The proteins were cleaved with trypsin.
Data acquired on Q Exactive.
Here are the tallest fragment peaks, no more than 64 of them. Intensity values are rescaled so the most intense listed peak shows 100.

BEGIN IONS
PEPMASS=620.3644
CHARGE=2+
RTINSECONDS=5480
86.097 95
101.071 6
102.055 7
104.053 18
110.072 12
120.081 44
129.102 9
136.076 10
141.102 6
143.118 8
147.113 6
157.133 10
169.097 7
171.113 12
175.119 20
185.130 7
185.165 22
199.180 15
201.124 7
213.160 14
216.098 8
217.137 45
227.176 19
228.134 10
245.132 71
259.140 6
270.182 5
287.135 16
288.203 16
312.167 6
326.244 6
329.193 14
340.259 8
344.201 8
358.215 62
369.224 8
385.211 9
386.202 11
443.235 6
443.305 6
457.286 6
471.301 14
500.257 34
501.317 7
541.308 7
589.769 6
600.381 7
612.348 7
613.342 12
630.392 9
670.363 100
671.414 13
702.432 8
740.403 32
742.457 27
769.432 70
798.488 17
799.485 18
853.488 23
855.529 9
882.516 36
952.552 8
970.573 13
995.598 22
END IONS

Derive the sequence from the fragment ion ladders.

The neutral mass is 1238.714 Da for the 2+ precursor at m/z 620.3644.

y series, read from the C-terminus, starting from water plus a proton (19.018):
y1 175.119: +156.101 = R
y3 329.193: +154.074 = a gap that may be G + P (this step gives no order)
y4 443.235: +114.042 = N
y5 500.257: +57.022 = G
y6 613.342: +113.085 = L/I
y7 670.363: +57.021 = G
y8 769.432: +99.069 = V
y9 882.516: +113.084 = L/I
y10 995.598: +113.082 = L/I
What is left from the last y ion to MH+: 244.12 = a gap that may be F + P, or L/I + M (this step gives no order)

b series, N-terminal residue first, counted from a proton (1.007):
b2 245.132: +244.125 = a gap that may be F + P, or L/I + M (this step gives no order)
b3 358.215: +113.083 = L/I
b4 471.301: +113.086 = L/I

That gives [244.125]LLVGLGN[154.074]R; these steps do not settle the rest. Mass does not tell L from I, so L stands for either.

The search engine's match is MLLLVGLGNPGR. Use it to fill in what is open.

ML weighs 244.125, for the gap of 244.125.
PG weighs 154.074, for the gap of 154.074.
Whole peptide: calculated 1238.717 Da, measured 1238.714.

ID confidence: 0.99
Matched peaks: 86.097 L/I immonium; 104.053 M immonium; 143.118 internal-GL-28; 171.113 internal-GL; 175.119 y1; 185.165 internal-LV-28; 199.180 internal-LL-28; 213.160 internal-LV; 217.137 a2; 227.176 internal-LL; 228.134 internal-GLG; 245.132 b2; 270.182 internal-LVG; 312.167 y3-17; 326.244 internal-LLV; 329.193 y3; 340.259 internal-LLL; 358.215 b3; 443.235 y4; 443.305 a4; 471.301 b4; 500.257 y5; 613.342 y6; 670.363 y7; 769.432 y8; 882.516 y9; 995.598 y10